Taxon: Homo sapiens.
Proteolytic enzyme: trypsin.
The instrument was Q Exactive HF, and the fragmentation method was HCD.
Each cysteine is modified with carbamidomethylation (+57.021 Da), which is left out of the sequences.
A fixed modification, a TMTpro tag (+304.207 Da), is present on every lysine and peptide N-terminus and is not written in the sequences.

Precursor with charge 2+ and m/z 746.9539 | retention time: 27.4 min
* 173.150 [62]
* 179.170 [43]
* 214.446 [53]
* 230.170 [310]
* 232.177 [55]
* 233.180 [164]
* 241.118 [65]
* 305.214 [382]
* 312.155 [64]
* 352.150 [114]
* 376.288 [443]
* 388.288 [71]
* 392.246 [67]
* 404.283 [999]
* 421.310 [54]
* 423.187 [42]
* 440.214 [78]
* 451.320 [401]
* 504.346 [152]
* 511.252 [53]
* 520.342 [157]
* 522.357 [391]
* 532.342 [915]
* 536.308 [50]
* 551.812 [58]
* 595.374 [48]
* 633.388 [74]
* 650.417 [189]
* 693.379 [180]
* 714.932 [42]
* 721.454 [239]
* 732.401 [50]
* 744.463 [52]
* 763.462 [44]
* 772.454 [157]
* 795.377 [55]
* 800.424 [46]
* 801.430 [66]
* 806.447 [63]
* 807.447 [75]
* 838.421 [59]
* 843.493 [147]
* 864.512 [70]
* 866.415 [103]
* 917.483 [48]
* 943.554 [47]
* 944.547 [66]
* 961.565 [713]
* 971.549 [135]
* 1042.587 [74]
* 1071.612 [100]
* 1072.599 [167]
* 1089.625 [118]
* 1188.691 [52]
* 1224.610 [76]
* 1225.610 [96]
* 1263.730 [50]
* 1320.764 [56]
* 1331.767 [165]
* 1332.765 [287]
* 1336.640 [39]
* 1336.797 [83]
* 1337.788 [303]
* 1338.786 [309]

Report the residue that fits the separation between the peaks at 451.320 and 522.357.
The observed gap, 71.037, agrees with the residue mass of alanine (A), 71.037.

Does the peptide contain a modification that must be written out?
Yes (methylation on E4).

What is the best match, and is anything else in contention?
VQPE[+14.0157]AQAK (confidence 90%)

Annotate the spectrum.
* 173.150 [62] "unassigned"
* 179.170 [43] "unassigned"
* 214.446 [53] "unassigned"
* 230.170 [310] "unassigned"
* 232.177 [55] "unassigned"
* 233.180 [164] "unassigned"
* 241.118 [65] "int PE[+14.0157]"
* 305.214 [382] "tag ion"
* 312.155 [64] "int PE[+14.0157]A"
* 352.150 [114] "unassigned"
* 376.288 [443] "a(1)"
* 388.288 [71] "unassigned"
* 392.246 [67] "unassigned"
* 404.283 [999] "b(1)"
* 421.310 [54] "unassigned"
* 423.187 [42] "unassigned"
* 440.214 [78] "int QPE[+14.0157]A"
* 451.320 [401] "y(1)"
* 504.346 [152] "a(2)"
* 511.252 [53] "int PE[+14.0157]AQA"
* 520.342 [157] "unassigned"
* 522.357 [391] "y(2)"
* 532.342 [915] "b(2)"
* 536.308 [50] "y(7)-H2O++"
* 551.812 [58] "unassigned"
* 595.374 [48] "unassigned"
* 633.388 [74] "y(3)-NH3"
* 650.417 [189] "y(3)"
* 693.379 [180] "unassigned"
* 714.932 [42] "unassigned"
* 721.454 [239] "y(4)"
* 732.401 [50] "unassigned"
* 744.463 [52] "a(4)"
* 763.462 [44] "unassigned"
* 772.454 [157] "b(4)"
* 795.377 [55] "unassigned"
* 800.424 [46] "unassigned"
* 801.430 [66] "unassigned"
* 806.447 [63] "unassigned"
* 807.447 [75] "unassigned"
* 838.421 [59] "unassigned"
* 843.493 [147] "b(5)"
* 864.512 [70] "y(5)"
* 866.415 [103] "unassigned"
* 917.483 [48] "unassigned"
* 943.554 [47] "y(6)-H2O"
* 944.547 [66] "y(6)-NH3"
* 961.565 [713] "y(6)"
* 971.549 [135] "b(6)"
* 1042.587 [74] "b(7)"
* 1071.612 [100] "y(7)-H2O"
* 1072.599 [167] "y(7)-NH3"
* 1089.625 [118] "y(7)"
* 1188.691 [52] "unassigned"
* 1224.610 [76] "unassigned"
* 1225.610 [96] "unassigned"
* 1263.730 [50] "unassigned"
* 1320.764 [56] "unassigned"
* 1331.767 [165] "unassigned"
* 1332.765 [287] "unassigned"
* 1336.640 [39] "unassigned"
* 1336.797 [83] "unassigned"
* 1337.788 [303] "unassigned"
* 1338.786 [309] "unassigned"